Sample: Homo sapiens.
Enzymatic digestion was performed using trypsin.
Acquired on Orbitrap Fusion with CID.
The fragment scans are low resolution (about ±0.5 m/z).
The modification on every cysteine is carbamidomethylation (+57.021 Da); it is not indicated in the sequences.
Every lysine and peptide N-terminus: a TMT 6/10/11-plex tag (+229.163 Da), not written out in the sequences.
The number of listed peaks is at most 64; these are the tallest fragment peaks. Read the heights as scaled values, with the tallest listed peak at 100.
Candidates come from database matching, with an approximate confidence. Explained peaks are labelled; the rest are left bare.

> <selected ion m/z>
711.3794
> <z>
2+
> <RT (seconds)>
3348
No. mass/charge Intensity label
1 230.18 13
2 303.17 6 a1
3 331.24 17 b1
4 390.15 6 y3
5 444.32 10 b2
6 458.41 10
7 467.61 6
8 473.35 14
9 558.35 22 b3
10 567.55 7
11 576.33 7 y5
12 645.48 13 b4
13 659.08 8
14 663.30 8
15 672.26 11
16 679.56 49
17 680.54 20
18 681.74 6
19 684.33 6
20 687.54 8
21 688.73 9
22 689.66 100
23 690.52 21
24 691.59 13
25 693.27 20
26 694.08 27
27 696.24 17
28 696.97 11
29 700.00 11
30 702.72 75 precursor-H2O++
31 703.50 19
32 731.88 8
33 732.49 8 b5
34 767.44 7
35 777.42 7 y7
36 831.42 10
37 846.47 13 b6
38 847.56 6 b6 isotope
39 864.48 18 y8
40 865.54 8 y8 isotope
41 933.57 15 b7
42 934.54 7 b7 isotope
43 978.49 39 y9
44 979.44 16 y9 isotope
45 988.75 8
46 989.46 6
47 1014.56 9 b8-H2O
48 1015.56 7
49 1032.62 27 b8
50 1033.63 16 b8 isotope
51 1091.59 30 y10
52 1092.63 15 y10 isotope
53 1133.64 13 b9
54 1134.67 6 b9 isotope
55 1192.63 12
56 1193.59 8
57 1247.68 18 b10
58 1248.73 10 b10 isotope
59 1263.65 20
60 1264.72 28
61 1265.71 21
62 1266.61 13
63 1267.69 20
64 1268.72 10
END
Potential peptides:
1) TINSSNSVTNR	very strong, 99%
PTMs: only the fixed ones | Elemental formula: C54[13C]4H101N18[15N]O22 | Precursor error: -2.2 ppm | Matched intensity: 43% | Cleavages seen: 10 of 10 | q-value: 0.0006 | Protein: Centrosomal protein of 192 kDa (CEP192, Q8TEP8) | Taxon: Homo sapiens